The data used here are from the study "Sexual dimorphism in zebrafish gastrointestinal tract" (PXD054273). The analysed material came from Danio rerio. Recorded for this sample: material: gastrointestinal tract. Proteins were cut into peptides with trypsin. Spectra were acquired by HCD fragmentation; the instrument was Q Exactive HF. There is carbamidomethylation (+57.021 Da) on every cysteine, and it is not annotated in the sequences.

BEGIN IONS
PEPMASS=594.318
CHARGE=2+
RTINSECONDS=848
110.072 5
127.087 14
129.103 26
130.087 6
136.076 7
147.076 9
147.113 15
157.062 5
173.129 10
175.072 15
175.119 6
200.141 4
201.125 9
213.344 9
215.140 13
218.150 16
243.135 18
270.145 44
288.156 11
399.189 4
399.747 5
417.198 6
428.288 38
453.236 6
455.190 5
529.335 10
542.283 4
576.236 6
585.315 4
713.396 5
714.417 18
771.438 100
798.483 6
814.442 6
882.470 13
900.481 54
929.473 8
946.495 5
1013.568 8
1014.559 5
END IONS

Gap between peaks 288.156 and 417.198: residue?
Spacing 129.042 -> glutamate (E), residue mass 129.043.

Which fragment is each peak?
mz,ion
129.10,y1-H2O
130.09,y1-NH3
147.08,a2
147.11,y1
157.06,b2-H2O
175.07,b2
200.14,y2-H2O
201.13,y2-NH3
215.14,int(LE-CO)
218.15,y2
243.14,int(LE)
270.15,b3-H2O
288.16,b3
399.19,b4-H2O
417.20,b4
428.29,y4
529.34,y5
542.28,y11-NH3++
585.32,precursor-H2O++
714.42,y7
771.44,y8
882.47,y9-H2O
900.48,y9
1013.57,y10

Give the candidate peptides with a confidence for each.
{"SSLEGGQTPIAK": 0.99}

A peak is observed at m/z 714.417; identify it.
m/z 714.417 is due to y7, that is, the last 7 residues (GQTPIAK), charge 1+.

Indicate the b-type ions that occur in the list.
b2, b3 and b4.

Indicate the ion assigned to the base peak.
For m/z 771.438, the assignment is y8: the last 8 residues (GGQTPIAK), charge 1+.

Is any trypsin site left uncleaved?
Missed sites: 0.